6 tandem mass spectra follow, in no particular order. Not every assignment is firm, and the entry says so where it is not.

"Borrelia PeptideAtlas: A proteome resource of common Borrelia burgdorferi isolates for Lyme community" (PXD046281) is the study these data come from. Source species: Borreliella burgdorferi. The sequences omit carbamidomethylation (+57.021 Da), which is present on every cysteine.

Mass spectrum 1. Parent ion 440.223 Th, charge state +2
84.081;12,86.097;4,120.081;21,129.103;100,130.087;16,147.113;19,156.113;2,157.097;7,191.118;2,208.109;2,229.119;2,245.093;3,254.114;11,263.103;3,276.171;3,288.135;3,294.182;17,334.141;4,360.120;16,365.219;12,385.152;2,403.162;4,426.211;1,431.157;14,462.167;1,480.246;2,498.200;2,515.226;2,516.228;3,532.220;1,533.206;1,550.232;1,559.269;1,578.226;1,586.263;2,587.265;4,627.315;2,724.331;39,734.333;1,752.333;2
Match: unknown
Precursor neutral mass: 878.431 Da

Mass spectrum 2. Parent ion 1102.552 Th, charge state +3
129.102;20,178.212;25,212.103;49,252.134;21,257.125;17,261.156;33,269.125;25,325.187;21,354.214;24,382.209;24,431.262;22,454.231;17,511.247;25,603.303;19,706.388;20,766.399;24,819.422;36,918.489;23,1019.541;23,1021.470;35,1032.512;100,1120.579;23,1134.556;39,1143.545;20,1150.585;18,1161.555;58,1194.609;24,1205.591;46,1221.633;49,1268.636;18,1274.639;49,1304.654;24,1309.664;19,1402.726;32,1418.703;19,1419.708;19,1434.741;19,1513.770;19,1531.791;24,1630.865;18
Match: no peptide assigned
Precursor neutral mass: 3304.634 Da

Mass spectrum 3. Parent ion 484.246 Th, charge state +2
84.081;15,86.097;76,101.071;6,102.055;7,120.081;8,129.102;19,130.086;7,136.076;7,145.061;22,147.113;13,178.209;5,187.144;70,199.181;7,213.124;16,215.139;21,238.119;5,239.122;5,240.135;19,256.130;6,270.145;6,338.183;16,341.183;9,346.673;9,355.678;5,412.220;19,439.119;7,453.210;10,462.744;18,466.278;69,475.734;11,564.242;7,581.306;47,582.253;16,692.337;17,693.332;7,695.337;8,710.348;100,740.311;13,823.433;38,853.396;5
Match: (+42.01)-TLEDYRK with an M+1 precursor
Posterior probability: 90%
Other contenders: none
Formula: C42H67N11O15 | Bonds covered: 5 of 6 | Precursor neutral mass: 966.477 Da (M+1 peak) | Stretches of unproven order: Y5-R6
Annotation:
m/z 84.081: immonium K-NH3
m/z 86.097: immonium L/I
m/z 102.055: immonium E
m/z 129.102: y1-H2O
m/z 130.086: y1-NH3
m/z 136.076: immonium Y
m/z 147.113: y1
m/z 346.673: y5-H2O^2+
m/z 355.678: y5^2+
m/z 412.220: y6^2+
m/z 466.278: y3
m/z 564.242: internal EDYR
m/z 581.306: y4
m/z 692.337: y5-H2O
m/z 693.332: y5-H2O isotope
m/z 710.348: y5
m/z 823.433: y6

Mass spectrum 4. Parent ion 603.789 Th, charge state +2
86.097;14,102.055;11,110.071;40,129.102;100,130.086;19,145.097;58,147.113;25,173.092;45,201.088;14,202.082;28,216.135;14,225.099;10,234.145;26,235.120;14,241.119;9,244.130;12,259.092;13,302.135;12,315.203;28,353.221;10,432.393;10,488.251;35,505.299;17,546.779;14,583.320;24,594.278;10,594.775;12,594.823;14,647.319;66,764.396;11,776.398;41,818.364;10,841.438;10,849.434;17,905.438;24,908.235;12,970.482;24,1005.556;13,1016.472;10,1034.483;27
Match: none found
Precursor neutral mass: 1205.563 Da

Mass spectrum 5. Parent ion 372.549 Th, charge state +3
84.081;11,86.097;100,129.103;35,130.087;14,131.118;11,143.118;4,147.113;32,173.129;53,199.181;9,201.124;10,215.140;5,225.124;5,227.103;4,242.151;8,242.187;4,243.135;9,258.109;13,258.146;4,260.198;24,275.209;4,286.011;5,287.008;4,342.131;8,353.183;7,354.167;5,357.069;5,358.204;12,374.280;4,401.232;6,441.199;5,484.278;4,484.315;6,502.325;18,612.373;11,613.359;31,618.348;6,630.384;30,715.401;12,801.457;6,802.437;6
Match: KIEN(+0.98)QEILK
Posterior probability: 98%
Other contenders: none
Formula: C49H86N12O17 | Bonds covered: 5 of 8 | Precursor neutral mass: 1114.625 Da | Stretches of unproven order: K1-I2, E3-N4, E6-I7
Annotation:
m/z 84.081: immonium K-NH3
m/z 86.097: immonium L/I
m/z 129.103: y1-H2O
m/z 130.087: y1-NH3
m/z 147.113: y1
m/z 215.140: internal IE-CO
m/z 225.124: internal IE-H2O
m/z 242.187: b2
m/z 243.135: internal IE
m/z 258.109: internal QE
m/z 260.198: y2
m/z 484.278: internal QEIL
m/z 484.315: y4-H2O
m/z 502.325: y4
m/z 612.373: y5-H2O
m/z 613.359: y5-NH3
m/z 630.384: y5

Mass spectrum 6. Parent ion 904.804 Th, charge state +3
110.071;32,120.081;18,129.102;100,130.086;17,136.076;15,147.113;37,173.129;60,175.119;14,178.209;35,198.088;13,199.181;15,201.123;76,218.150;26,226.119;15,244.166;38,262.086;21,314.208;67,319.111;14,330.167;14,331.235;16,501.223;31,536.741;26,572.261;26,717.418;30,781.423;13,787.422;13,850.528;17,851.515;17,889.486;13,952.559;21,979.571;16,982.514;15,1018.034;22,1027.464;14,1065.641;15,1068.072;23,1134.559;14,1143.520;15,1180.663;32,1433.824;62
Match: unknown
Precursor neutral mass: 2711.390 Da